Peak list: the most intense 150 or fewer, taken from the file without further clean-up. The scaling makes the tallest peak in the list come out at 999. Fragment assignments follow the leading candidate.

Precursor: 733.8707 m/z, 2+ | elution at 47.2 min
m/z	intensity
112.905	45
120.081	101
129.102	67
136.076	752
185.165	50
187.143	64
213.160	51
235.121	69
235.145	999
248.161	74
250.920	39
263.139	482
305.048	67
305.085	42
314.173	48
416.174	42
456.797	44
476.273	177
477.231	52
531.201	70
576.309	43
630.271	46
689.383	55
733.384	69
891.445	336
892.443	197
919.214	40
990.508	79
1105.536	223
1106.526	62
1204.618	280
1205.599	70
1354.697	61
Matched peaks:
- a2, 235.145
- immonium Y, 136.076
- b2, 263.139
- y8, 891.445
- y11, 1204.618
- y10, 1105.536
- y8 iso1, 892.443
- y4, 476.273
- y9, 990.508
- y2, 248.161
- y1-18, 129.102
- y6, 689.383
- b4, 477.231
- int. VVD, 314.173
- b5, 576.309
Top candidate: YVVDVSDNVDITK
Probability correct: 0.99
Also possible: none
Modified residues: none
Calculated monoisotopic mass: 1465.7300 Da
Precursor error: -2.2 ppm
Backbone bonds with an ion: 7 of 12
Species: Sordaria macrospora
Neutral mass: 1465.727 Da

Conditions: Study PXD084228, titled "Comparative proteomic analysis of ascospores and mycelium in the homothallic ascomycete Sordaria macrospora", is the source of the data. The specimen is from Sordaria macrospora. Sample conditions: genotype: wild type; medium: SWG medium. Cleaved with trypsin. Instrument: Q Exactive HF; fragmentation: HCD.